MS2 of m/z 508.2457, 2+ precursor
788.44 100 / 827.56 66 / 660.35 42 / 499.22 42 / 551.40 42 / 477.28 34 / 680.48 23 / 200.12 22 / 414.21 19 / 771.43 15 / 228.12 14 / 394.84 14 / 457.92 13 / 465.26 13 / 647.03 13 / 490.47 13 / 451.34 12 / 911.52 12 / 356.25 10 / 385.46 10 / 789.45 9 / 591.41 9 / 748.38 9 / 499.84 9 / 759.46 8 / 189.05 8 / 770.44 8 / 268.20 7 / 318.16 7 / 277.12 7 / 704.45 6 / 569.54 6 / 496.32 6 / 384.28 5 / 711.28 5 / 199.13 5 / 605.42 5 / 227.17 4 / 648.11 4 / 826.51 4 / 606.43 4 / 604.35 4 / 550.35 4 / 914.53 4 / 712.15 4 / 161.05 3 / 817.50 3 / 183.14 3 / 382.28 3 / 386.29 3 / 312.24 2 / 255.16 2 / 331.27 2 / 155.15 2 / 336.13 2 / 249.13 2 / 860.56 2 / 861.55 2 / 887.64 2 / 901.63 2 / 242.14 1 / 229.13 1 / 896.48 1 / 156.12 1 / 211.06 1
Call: NIQFEEVH (very strong, 99%)
Modifications: none
Theoretical neutral mass: 1014.4771 Da
Intensity explained: 42%
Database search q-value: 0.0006
From protein: Methionine import ATP-binding protein MetN 1 (metN1, Q99WE1)
Taxon: Staphylococcus aureus
Residues whose order the peaks leave open: F4-E5
Identified fragments: y2 255.16; y3 384.28; y5 660.35; y6 788.44; y6++ 394.84; y7++ 451.34; b2 228.12; b3 356.25; b7 860.56; y6-H2O 770.44; y6-NH3 771.43; a2 200.12; a5 604.35; precursor-H2O++ 499.22; y6 M+1 789.45

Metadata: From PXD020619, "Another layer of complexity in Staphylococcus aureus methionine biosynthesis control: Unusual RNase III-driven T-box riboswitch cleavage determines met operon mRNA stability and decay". The biological material was derived from Staphylococcus aureus subsp. aureus str. Newman. Conditions of this sample: strain: Newman; material: cells; medium: chemically defined medium without methionine; treatment: methionine addition after methionine deprivation; dose: 10 mM methionine. For digestion, trypsin was used. Fragment m/z values are accurate only to about 0.5.